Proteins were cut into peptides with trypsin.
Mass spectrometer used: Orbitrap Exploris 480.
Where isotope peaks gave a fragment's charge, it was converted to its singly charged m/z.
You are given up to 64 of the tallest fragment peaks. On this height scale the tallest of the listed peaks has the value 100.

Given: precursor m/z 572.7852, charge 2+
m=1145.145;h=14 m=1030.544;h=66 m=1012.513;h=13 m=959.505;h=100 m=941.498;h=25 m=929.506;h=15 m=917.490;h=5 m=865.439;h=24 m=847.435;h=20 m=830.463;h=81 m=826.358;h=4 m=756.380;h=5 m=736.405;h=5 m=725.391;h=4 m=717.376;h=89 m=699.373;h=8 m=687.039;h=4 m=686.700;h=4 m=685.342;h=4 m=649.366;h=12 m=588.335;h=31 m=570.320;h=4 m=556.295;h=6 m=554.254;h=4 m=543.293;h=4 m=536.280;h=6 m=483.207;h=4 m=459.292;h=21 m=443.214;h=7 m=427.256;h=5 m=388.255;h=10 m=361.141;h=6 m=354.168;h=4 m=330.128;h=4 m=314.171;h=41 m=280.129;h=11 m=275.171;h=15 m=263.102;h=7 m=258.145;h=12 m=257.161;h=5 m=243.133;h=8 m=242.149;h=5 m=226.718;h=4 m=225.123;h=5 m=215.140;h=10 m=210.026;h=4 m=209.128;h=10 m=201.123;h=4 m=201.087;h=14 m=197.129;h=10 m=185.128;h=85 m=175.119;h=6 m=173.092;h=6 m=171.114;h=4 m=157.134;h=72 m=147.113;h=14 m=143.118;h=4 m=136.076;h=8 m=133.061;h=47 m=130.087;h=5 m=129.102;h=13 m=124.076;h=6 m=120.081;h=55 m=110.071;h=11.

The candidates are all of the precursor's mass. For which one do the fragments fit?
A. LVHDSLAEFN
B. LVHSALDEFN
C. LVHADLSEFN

(C)
Matched b and y fragment ions: 5 for A, 5 for B and 7 for C.

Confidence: almost certain, 99%
What each peak is: immonium F 120.081, y1 133.061, b8 865.439, b8-H2O 847.435, b9 1012.513, b6 649.366, y2 280.129, immonium H 110.071, y2-NH3 263.102, b5 536.280, b7 736.405